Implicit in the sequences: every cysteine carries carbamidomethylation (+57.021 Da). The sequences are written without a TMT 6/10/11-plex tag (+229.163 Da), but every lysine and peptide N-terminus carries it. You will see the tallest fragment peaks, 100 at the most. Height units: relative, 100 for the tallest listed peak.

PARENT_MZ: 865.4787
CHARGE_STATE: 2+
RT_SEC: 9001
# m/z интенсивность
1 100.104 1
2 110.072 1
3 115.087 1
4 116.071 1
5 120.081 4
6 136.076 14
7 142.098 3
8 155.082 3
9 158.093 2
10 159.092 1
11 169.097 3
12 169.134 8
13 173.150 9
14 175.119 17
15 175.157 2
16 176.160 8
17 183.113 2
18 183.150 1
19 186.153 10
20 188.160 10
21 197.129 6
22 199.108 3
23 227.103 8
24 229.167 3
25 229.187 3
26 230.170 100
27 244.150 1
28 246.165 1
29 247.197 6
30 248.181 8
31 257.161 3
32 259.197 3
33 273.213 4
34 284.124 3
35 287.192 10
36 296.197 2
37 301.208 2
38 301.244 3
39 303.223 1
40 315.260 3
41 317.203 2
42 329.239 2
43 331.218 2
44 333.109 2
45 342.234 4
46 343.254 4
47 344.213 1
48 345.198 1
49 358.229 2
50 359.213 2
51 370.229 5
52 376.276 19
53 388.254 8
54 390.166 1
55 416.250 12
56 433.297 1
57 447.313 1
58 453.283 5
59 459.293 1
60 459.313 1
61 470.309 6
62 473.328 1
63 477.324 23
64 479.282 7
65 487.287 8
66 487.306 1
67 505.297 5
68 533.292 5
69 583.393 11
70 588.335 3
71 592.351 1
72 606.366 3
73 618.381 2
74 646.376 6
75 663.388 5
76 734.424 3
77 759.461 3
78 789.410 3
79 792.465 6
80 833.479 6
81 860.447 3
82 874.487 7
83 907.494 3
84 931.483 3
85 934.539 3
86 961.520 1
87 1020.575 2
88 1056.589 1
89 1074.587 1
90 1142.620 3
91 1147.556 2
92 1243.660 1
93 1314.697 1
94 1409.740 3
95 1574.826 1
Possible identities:
- WATSGGAASELPVVR [99%]
Modified residues: only the fixed ones
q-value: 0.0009
Residues the ladder does not order: S4-G6, S9-E10, P12-V14
Interpreted peaks: 158.093 y1-NH3, 159.092 immonium W, 175.119 y1, 230.170 cleaved tag, 257.161 y2-NH3, 388.254 a1, 416.250 b1, 453.283 y4-NH3, 459.293 a2, 470.309 y4, 487.287 b2, 583.393 y5, 588.335 b3, 789.410 b6, 860.447 b7, 931.483 b8, 1142.620 y12, 1147.556 b10, 1243.660 y13, 1314.697 y14

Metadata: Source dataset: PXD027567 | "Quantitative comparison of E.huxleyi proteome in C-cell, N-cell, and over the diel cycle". The material is from Emiliania huxleyi. The enzyme used for digestion was trypsin. The instrument was Q Exactive HF, and the fragmentation method was HCD.